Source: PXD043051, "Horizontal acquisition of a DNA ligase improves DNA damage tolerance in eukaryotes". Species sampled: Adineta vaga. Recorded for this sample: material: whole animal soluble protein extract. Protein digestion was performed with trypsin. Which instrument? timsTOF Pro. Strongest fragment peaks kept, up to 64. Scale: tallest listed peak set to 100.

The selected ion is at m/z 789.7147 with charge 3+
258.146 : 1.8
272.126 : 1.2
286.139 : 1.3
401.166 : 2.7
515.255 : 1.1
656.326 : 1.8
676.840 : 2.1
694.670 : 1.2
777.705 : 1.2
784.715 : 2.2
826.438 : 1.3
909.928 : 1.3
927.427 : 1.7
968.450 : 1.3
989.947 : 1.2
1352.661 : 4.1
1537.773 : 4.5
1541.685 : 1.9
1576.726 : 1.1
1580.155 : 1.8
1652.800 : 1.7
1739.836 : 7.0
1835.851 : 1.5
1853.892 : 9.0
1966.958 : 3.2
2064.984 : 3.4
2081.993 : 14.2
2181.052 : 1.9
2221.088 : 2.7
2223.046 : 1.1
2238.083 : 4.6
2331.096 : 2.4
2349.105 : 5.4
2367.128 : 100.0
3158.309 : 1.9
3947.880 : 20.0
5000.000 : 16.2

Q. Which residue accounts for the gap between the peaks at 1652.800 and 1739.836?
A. Here the gap is 87.036, a match for serine (S) with its residue mass of 87.032.

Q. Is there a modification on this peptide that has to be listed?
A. Reportable modification: yes; acetylation on the N-terminus.

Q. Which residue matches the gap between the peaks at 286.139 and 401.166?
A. The gap amounts to 115.027; the matching residue is aspartate (D) at residue mass 115.027.

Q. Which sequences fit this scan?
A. (+42.01)-SGVDLNSDGKPYHEHGDKIEK
Confidence in the match: secure, 99%

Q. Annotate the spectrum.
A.
* 258.15 = a3
* 272.13 = int. GVD
* 286.14 = b3
* 401.17 = b4
* 694.67 = y18^3
* 826.44 = y7
* 989.95 = b18^2
* 1352.66 = y11
* 1537.77 = y13
* 1541.69 = b14
* 1652.80 = y14
* 1739.84 = y15
* 1835.85 = y16-H2O
* 1853.89 = y16
* 1966.96 = y17
* 2081.99 = y18
* 2181.05 = y19
* 2238.08 = y20
* 2367.13 = parent